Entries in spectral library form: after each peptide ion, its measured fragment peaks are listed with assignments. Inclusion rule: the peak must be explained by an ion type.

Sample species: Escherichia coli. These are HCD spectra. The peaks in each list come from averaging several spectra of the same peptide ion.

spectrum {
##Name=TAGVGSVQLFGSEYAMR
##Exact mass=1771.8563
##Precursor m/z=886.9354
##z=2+
960.423=100 <y8>
1201.567=92 <y10>
230.113=80 <b3>
813.354=79 <y7>
1444.690=78 <y13>
1073.508=68 <y9>
173.092=35 <b2>
301.187=34 <a4>
175.119=33 <y1>
1300.637=33 <y11>
1387.670=25 <y12>
145.097=22 <a2>
540.259=20 <y4>
1184.540=19 <y10-NH3>
455.225=15 <b6-H2O>
329.182=15 <b4>
756.333=14 <y6>
554.293=13 <b7-H2O>
368.193=13 <b5-H2O>
377.196=10 <y3>
136.076=9 <imm. Y>
669.302=9 <y5>
1183.558=9 <y10-H2O>
212.103=8 <b3-H2O>
1600.781=8 <y15>
306.160=8 <y2>
1427.672=8 <y13-NH3>
242.150=8 <internal QL>
682.352=7 <b8-H2O>
285.156=7 <internal AGVG>
473.235=7 <b6>
386.203=6 <b5>
301.152=6 <internal GVGS>
572.304=5 <b7>
311.171=5 <b4-H2O>
358.209=5 <a5>
315.167=5 <internal SVQ>
214.119=5 <internal GVG>
297.156=5 <internal SVQ-H2O>
}
Probability correct: 99%